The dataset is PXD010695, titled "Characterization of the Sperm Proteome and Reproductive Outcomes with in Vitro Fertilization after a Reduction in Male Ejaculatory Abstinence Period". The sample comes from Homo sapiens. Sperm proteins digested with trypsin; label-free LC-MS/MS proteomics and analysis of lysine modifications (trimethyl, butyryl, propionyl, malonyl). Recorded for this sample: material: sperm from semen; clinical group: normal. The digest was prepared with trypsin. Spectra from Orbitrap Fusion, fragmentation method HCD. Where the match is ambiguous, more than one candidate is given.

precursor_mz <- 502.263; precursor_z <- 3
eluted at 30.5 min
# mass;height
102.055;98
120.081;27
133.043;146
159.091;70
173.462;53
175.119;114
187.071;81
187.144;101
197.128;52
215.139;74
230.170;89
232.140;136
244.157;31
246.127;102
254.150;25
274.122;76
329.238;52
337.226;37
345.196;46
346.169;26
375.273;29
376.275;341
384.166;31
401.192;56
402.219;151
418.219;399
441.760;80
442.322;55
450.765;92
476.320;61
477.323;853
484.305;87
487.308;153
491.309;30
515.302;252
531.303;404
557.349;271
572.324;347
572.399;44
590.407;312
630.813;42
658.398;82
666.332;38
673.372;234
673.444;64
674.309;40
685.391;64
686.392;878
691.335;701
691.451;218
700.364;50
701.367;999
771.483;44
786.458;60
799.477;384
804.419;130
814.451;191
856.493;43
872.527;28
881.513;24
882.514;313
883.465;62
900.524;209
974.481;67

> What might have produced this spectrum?
(+229.16)-DGIGEIC(+57.02)LWGR (secure)

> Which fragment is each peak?
701.367 = b5; 691.335 = y5; 531.303 = y4; 418.219 = y3; 572.324 = b4; 515.302 = b3; 673.372 = a5; 814.451 = b6; 487.308 = a3; 402.219 = b2; 133.043 = imm C(cam); 232.140 = y2; 804.419 = y6; 175.119 = y1; 246.127 = internal-IC(+57.02)-CO; 102.055 = imm E; 230.170 = whole tag; 187.071 = internal-GE; 274.122 = internal-IC(+57.02); 159.091 = imm W; 974.481 = b7; 786.458 = a6; 401.192 = y3-NH3; 345.196 = b1; 674.309 = y5-NH3; 346.169 = y5(2+)

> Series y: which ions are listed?
y1, y2, y3, y4, y5 and y6.

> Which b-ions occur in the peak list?
b1, b2, b3, b4, b5, b6 and b7.